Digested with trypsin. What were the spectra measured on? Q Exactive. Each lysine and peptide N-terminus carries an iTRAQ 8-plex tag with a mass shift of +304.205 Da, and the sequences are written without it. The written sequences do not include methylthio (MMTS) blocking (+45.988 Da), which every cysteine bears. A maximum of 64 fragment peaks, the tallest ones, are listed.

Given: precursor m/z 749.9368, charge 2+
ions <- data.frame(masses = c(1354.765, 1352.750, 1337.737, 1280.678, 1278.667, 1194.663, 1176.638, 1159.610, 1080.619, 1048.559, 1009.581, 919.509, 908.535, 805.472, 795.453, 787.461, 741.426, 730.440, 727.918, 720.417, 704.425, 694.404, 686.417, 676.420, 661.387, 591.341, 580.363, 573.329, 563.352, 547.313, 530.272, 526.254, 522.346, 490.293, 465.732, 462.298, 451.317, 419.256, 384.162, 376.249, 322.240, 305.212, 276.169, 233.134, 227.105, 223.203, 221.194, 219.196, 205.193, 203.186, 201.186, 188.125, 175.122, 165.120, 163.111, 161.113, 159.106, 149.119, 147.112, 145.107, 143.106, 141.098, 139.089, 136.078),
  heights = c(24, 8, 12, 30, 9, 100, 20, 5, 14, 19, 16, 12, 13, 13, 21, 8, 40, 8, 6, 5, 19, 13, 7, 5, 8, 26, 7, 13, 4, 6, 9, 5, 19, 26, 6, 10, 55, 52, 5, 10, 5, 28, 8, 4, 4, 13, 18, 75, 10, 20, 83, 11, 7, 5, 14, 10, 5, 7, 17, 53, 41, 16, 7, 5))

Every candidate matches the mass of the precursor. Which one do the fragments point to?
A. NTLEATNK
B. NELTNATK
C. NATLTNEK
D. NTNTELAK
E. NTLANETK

NATLTNEK (C). Count of matched b and y ions: 5 for A, 5 for B, 14 for C, 6 for D and 7 for E.

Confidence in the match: 99%
What each peak is: 451.32 is y1; 419.26 is b1; 741.43 is precursor-NH3++; 305.21 is intact tag; 591.34 is b3; 490.29 is b2; 795.45 is y4; 704.43 is b4; 1048.56 is b7; 1009.58 is y6; 1080.62 is y7; 908.54 is y5; 573.33 is b3-H2O; 805.47 is b5; 694.40 is y3; 919.51 is b6; 462.30 is a2; 787.46 is b5-H2O; 686.42 is b4-H2O; 580.36 is y2